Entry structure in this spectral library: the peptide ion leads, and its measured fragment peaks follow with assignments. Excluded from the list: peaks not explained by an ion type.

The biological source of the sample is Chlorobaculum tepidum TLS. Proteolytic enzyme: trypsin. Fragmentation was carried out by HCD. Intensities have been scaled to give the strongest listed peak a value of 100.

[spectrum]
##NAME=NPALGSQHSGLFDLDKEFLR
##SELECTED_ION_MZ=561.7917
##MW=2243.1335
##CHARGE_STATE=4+
- 184.1079:18 "a2"
- 195.0759:34 "b2-NH3"
- 212.1024:59 "b2"
- 258.1439:20 "int LGS"
- 266.1133:25 "b3-NH3"
- 283.1401:20 "b3"
- 346.7078:39 "y5²⁺"
- 404.2178:13 "y6²⁺"
- 435.2709:52 "y3"
- 460.7629:54 "y7²⁺"
- 546.3026:11 "y4-H2O"
- 564.3137:90 "y4"
- 591.8116:23 "y9²⁺"
- 616.9786:72 "y16³⁺"
- 617.3134:100 "y16³⁺ isotope"
- 654.6735:20 "y17³⁺"
- 655.0079:31 "y17³⁺ isotope"
- 676.8625:20 "y11²⁺"
- 692.4075:72 "y5"
- 720.3801:64 "y12²⁺"
- 788.9091:42 "y13²⁺"
- 807.4349:69 "y6"
- 916.4575:18 "y16-NH3²⁺"
- 920.5184:26 "y7"
- 924.9645:15 "y16²⁺"
- 1035.5470:29 "y8"
- 1182.6122:23 "y9"
Match confidence: 0.99

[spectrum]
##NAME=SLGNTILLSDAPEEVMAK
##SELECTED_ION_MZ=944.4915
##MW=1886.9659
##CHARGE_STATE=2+
- 201.1231:43 "b2"
- 218.1497:21 "y2"
- 255.1087:40 "int GNT-H2O"
- 258.1446:12 "b3"
- 273.1192:36 "int GNT"
- 285.1565:12 "int LGN"
- 298.1399:10 "int APE"
- 316.1498:8 "int LSD"
- 328.2245:7 "int TIL"
- 349.1903:45 "y3"
- 355.1617:8 "b4-NH3"
- 356.1453:83 "int PEE"
- 372.1881:12 "b4"
- 386.2037:14 "int LGNT"
- 387.1871:8 "int LSDA"
- 427.1824:14 "int APEE"
- 448.2589:37 "y4"
- 473.2358:24 "b5"
- 558.3237:11 "a6"
- 568.3091:25 "b6-H2O"
- 569.2975:15 "b6-NH3"
- 577.3008:20 "y5"
- 586.2546:24 "int PEEVM"
- 586.3187:8 "b6"
- 657.2906:13 "int PEEVMA"
- 681.3908:15 "b7-H2O"
- 682.3777:12 "b7-NH3"
- 699.4025:9 "b7"
- 803.3963:100 "y7"
- 874.4330:58 "y8"
- 989.4620:24 "y9"
- 1076.4923:74 "y10"
- 1189.5781:40 "y11"
- 1190.5802:42 "y11 isotope"
- 1302.6597:58 "y12"
- 1415.7522:17 "y13"
Match confidence: 0.99